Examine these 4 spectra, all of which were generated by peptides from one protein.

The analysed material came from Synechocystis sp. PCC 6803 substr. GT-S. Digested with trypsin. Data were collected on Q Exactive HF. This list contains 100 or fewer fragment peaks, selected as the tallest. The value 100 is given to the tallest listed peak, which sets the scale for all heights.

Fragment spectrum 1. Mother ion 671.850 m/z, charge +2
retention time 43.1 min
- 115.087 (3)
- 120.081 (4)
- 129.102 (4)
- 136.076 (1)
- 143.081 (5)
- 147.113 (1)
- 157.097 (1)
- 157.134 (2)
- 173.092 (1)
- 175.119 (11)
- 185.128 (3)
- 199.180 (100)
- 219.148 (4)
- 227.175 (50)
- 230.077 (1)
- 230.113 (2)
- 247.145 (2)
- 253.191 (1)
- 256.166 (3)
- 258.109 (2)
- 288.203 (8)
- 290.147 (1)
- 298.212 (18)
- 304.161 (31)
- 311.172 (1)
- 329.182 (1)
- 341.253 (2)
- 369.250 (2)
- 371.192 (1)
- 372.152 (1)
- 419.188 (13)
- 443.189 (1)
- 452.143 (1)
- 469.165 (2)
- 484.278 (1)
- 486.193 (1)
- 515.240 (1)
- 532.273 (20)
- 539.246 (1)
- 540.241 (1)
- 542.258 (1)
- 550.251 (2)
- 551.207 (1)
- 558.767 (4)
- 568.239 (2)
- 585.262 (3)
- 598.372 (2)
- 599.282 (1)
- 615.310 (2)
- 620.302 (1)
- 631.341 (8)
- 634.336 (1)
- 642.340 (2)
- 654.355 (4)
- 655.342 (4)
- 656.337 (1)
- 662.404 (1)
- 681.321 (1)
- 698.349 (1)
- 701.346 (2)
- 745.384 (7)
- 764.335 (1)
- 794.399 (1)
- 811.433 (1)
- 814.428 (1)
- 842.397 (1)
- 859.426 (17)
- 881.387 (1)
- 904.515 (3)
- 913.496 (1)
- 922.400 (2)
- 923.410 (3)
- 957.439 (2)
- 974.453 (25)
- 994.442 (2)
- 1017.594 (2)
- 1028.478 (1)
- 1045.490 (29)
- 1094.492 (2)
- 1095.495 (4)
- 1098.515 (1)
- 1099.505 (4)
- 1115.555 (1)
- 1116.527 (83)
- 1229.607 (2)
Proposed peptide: LIAADNNVLDER [firm, 99%]
Peak identities: 199.180 a2 | 1116.527 y10 | 227.175 b2 | 304.161 y2 | 1045.490 y9 | 974.453 y8 | 532.273 y4 | 298.212 b3 | 859.426 y7 | 419.188 y3 | 175.119 y1 | 631.341 y5 | 745.384 y6 | 143.081 int AA | 1099.505 y10-NH3 | 558.767 y10++ | 115.087 int AA-CO | 185.128 int IA | 256.166 int IAA | 258.109 int AAD | 369.250 b4 | 1229.607 y11 | 157.134 int IA-CO | 341.253 a4 | 615.310 y11++ | 550.251 y10-NH3++ | 1098.515 y10-H2O | 443.189 int DNNV | 484.278 b5 | 842.397 y7-NH3 | 371.192 int IAAD | 794.399 b8-NH3 | 230.077 int DN | 372.152 int AADN | 811.433 b8

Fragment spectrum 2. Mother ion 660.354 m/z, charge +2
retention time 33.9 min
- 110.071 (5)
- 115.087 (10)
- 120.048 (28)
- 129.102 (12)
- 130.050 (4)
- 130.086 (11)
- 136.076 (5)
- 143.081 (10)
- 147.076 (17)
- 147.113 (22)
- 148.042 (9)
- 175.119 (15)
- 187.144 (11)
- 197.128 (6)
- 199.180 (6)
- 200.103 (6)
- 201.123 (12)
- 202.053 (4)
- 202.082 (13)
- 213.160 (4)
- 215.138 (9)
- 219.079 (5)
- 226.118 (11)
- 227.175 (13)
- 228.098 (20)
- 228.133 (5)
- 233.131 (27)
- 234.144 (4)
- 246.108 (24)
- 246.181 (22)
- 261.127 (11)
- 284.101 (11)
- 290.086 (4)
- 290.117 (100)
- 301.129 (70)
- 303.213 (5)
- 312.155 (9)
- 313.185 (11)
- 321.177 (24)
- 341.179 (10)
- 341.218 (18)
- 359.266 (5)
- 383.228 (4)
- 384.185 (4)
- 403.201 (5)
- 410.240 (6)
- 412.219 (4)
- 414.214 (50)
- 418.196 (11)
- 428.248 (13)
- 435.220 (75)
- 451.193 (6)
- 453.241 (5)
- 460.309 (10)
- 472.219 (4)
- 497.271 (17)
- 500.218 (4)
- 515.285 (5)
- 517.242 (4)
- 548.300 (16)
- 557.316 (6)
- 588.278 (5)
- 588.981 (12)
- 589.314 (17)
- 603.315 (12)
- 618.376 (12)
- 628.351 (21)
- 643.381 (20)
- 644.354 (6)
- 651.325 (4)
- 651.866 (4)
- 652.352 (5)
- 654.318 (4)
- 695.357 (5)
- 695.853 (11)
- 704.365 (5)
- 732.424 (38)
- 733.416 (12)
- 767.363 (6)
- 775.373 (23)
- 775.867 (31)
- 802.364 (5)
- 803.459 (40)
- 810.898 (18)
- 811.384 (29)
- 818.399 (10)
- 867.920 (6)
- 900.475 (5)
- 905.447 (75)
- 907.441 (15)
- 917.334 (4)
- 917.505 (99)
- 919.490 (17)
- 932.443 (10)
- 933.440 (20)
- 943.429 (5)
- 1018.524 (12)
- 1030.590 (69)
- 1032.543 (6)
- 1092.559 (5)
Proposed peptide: AAM(ox)INANSATIVK [firm, 99%]
Peak identities: 290.117 b3 | 917.505 y9 | 1030.590 y10 | 803.459 y8 | 732.424 y7 | 246.181 y2 | 147.113 y1 | 628.351 parent-CH4SO++ | 589.314 y11++ | 618.376 y6 | 129.102 y1-H2O | 130.086 y1-NH3 | 226.118 b3-CH4SO | 115.087 a2 | 143.081 b2 | 460.309 y4 | 557.316 y11-CH4SO++ | 588.278 b6 | 359.266 y3 | 403.201 b4 | 943.429 b10-H2O | 900.475 y9-NH3 | 453.241 b5-CH4SO | 500.218 b5-NH3 | 517.242 b5

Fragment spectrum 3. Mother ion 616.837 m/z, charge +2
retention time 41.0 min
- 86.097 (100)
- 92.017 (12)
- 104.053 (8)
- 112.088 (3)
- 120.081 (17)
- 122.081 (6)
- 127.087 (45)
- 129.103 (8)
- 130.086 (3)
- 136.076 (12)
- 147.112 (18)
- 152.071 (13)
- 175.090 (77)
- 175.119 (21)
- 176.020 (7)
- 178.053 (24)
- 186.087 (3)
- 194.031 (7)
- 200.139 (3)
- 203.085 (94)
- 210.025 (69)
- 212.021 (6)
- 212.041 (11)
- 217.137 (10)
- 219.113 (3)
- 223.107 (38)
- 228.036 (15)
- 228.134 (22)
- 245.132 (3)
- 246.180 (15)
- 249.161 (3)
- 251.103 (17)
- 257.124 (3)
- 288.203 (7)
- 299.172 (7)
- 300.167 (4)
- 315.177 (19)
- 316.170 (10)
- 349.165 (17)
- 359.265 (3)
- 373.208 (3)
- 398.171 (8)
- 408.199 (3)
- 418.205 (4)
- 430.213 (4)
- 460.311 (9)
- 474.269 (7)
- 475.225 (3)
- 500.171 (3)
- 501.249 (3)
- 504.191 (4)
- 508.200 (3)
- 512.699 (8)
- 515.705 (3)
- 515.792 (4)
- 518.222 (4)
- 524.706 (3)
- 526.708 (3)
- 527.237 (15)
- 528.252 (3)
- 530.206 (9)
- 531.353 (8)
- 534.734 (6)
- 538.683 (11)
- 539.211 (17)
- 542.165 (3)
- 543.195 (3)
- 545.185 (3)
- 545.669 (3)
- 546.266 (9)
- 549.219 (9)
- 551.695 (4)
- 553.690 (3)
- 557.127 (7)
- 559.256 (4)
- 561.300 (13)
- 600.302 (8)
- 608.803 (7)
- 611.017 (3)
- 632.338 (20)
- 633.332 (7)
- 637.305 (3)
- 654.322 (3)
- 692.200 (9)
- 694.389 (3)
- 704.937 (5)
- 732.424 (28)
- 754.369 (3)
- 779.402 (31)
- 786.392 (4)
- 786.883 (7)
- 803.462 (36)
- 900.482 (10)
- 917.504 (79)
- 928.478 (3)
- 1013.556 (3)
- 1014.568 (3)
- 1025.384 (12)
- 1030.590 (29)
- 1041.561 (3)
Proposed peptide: AMINANSATIVK [firm, 99%]
Peak identities: 86.097 imm. L/I | 203.085 b2 | 917.504 y9 | 175.090 a2 | 803.462 y8 | 1030.590 y10 | 732.424 y7 | 228.134 int IN | 147.112 y1 | 246.180 y2 | 900.482 y9-NH3 | 217.137 int MI-CO | 316.170 b3 | 460.311 y4 | 531.353 y5 | 129.103 y1-H2O | 104.053 imm. M | 299.172 int INA | 515.792 y10++ | 430.213 b4 | 200.139 int IN-CO | 359.265 y3 | 501.249 b5 | 373.208 int SATI | 186.087 int NA | 1014.568 y10-NH3 iso1 | 130.086 y1-NH3 | 245.132 int MI | 1013.556 y10-NH3

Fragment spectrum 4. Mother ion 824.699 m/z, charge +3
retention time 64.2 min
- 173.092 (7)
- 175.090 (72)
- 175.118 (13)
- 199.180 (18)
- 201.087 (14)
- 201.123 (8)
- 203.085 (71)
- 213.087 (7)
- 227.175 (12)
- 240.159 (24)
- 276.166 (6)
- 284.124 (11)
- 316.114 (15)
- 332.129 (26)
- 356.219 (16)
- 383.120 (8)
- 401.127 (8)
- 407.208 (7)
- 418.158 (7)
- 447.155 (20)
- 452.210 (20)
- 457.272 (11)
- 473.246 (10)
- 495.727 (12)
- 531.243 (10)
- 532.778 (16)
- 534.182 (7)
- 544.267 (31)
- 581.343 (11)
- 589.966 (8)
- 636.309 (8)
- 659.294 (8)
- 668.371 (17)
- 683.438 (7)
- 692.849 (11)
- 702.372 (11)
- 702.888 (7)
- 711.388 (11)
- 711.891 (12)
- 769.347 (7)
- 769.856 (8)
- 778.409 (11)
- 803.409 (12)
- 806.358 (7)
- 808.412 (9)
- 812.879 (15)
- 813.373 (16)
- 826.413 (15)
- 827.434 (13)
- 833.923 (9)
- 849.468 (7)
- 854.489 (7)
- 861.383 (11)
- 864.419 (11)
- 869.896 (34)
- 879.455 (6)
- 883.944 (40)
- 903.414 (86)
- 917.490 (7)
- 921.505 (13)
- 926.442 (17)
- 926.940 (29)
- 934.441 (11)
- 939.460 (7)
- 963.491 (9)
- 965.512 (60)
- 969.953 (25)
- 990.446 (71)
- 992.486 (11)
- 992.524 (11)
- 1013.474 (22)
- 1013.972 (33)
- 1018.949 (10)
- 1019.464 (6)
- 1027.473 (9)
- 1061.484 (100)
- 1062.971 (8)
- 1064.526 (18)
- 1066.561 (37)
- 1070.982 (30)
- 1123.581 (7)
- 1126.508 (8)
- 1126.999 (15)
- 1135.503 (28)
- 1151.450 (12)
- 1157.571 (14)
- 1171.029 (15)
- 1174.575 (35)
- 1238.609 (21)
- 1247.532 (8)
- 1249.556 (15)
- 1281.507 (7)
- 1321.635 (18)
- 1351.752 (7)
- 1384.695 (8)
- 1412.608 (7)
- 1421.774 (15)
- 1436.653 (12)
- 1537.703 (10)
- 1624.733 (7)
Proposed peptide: MAEDSSLNSTDFIASPFDHMTR [firm, 99%]
Peak identities: 1061.484 y9 | 903.414 y7 | 175.090 a2 | 203.085 b2 | 990.446 y8 | 1174.575 y10 | 869.896 y15++ | 1013.972 y18++ iso1 | 544.267 y4 | 1070.982 y19++ | 926.940 y16++ iso1 | 1135.503 y20++ | 332.129 b3 | 969.953 y17++ | 1013.474 y18++ | 447.155 b4 | 452.210 y7++ | 1321.635 y11 | 926.442 y16++ | 813.373 y14++ iso1 | 1126.999 y20-NH3++ | 1171.029 y21++ | 316.114 int AED | 812.879 y14++ | 201.087 int AE | 175.118 y1 | 1436.653 y12 | 1151.450 b11 | 495.727 y8++ | 861.383 y15-NH3++ | 1537.703 y13 | 531.243 y9++ | 659.294 y5 | 1126.508 y20-H2O++ | 201.123 int SL | 769.347 y13++ | 418.158 int NSTD | 1624.733 y14 | 173.092 int AE-CO | 1281.507 b12-NH3 | 534.182 b5 | 806.358 y6 | 407.208 y3 | 276.166 y2

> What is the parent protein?
Allophycocyanin subunit beta-18 (apcF, P74551).

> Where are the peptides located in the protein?
AAMINANSATIVK (41-53), AMINANSATIVK (42-53), LIAADNNVLDER (97-108), MAEDSSLNSTDFIASPFDHMTR (141-162).

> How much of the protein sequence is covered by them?
covered=47; length=169 residues; coverage=28%